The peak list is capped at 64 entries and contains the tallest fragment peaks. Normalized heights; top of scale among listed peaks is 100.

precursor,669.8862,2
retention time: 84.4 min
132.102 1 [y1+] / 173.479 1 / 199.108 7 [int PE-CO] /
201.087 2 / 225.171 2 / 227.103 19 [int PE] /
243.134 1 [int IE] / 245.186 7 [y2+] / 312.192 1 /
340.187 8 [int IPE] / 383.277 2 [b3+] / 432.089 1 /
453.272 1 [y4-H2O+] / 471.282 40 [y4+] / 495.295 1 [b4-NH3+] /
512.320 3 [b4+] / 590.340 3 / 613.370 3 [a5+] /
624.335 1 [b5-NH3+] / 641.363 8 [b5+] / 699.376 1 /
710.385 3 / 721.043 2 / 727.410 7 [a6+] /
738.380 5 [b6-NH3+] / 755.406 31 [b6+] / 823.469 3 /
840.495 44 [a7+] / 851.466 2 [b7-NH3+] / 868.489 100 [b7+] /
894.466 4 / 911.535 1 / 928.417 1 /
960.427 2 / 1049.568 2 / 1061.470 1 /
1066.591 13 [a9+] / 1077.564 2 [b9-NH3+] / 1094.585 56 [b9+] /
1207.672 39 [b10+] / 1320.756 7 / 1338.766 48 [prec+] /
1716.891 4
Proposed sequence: RIIEENIPELL (confidence 0.99)
Calculated mass: 1337.7555 Da; Mass error: +1.8 ppm; Backbone bonds with an ion: 7 of 10; Precursor neutral mass: 1337.758 Da

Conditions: Origin (species): Homo sapiens. Sample details: run type: fraction series; strain: SK-N-MC expressing HLA-A*02:01; material: cells; health: Ewing sarcoma; treatment: untreated; extract: HLA class I peptides (bb7.2 immunoprecipitation); fraction: 1. Data were acquired on peptides that had not been treated with a protease. Acquisition instrument: Orbitrap Fusion.